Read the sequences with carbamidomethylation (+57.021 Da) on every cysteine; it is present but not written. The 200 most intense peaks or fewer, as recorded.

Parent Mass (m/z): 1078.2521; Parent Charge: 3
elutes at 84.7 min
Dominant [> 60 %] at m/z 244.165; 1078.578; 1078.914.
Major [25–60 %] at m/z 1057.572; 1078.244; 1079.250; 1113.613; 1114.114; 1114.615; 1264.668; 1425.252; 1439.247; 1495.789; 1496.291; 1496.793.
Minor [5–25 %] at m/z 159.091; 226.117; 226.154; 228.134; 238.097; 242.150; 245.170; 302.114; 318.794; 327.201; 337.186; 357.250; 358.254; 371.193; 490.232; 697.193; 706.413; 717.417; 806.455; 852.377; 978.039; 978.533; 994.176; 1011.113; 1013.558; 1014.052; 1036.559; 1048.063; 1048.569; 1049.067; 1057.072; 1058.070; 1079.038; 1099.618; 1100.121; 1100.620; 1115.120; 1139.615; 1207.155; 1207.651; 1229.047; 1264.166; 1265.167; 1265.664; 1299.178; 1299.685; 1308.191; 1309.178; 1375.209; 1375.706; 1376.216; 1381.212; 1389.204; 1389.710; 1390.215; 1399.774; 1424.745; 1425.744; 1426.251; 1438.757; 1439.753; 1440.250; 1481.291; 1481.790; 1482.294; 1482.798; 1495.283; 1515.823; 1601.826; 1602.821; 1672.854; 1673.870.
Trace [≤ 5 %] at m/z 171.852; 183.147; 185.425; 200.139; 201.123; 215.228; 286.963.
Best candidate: unassigned
Neutral mass: 3231.734 Da

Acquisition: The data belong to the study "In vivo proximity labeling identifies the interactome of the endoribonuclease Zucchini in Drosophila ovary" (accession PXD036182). Sample species: Drosophila melanogaster. Cleavage enzyme: trypsin. MS instrument: Orbitrap Eclipse | fragmentation: HCD.